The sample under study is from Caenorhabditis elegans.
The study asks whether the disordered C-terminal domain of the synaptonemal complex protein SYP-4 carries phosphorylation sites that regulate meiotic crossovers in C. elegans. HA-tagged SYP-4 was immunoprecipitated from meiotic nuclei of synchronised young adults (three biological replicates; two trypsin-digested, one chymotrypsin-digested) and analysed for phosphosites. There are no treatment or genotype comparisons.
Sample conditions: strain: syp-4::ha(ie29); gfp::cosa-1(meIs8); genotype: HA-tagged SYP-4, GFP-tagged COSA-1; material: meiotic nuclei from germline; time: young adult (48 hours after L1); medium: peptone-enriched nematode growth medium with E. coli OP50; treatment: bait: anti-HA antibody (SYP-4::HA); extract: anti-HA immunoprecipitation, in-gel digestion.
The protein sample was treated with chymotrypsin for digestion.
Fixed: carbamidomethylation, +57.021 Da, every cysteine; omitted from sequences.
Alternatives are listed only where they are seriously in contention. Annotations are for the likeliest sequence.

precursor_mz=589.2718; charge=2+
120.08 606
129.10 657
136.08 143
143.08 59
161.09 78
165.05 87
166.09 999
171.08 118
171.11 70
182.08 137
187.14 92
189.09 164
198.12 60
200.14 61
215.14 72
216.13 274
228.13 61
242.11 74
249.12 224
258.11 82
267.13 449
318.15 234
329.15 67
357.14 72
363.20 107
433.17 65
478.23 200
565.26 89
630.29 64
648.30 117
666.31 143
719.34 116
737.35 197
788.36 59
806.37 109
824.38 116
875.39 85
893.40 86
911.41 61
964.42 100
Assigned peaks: imm F at 120.08 | internal ST-CO at 161.09 | y1 at 166.09 | internal ST-H2O at 171.08 | internal ST at 189.09 | b2-H2O at 198.12 | b2 at 216.13 | y2-H2O at 249.12 | y2 at 267.13 | b3 at 363.20 | b4 at 478.23 | b5 at 565.26 | b6-H2O at 648.30 | b6 at 666.31 | b7-H2O at 719.34 | b7 at 737.35 | b8-H2O at 806.37 | b8 at 824.38 | b9-H2O at 893.40 | b9 at 911.41
Call: SKFDSTASSTF
Estimated probability: 99%
Molecular formula: C51H76N12O20
Backbone bonds with an ion: 9 of 10
From protein: Aspartic protease 6 (asp-6, O01530)
Location: 110-120
Observed mass: 1176.529 Da
Termini: one end was not made by the enzyme